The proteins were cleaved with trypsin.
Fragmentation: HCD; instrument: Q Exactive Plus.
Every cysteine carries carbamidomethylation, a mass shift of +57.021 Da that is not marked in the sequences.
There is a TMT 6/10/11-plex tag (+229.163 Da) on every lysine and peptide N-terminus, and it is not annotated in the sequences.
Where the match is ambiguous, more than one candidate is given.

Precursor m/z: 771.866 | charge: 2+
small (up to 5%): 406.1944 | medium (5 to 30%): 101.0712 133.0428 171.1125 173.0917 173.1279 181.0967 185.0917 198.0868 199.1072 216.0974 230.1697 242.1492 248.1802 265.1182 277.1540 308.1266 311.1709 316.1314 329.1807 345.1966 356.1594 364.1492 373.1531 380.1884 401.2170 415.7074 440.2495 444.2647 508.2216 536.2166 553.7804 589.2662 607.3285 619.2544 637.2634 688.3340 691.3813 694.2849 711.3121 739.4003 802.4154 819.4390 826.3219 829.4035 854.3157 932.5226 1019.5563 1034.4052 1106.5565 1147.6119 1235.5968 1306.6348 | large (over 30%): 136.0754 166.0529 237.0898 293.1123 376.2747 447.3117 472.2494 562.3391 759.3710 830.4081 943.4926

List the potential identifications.
DEDVAAIYEAAM[+15.9949] (confident)

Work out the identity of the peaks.
136.0754: immonium Y, 166.0529: y1, 171.1125: VA internal, 173.0917: y2-CH4SO, 230.1697: whole tag, 237.0898: y2, 242.1492: VAA internal, 265.1182: YE-CO internal, 277.1540: IY internal, 293.1123: YE internal, 308.1266: y3, 345.1966: b1, 364.1492: YEA internal, 406.1944: IYE internal, 589.2662: b3, 688.3340: b4, 759.3710: b5, 802.4154: a6, 830.4081: b6, 943.4926: b7, 1106.5565: b8, 1235.5968: b9, 1306.6348: b10

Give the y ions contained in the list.
y1, y2 and y3.

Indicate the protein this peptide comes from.
Iron-containing alcohol dehydrogenase (DQK91_21595, A0A6P1Z9T4), residues 382 to 393.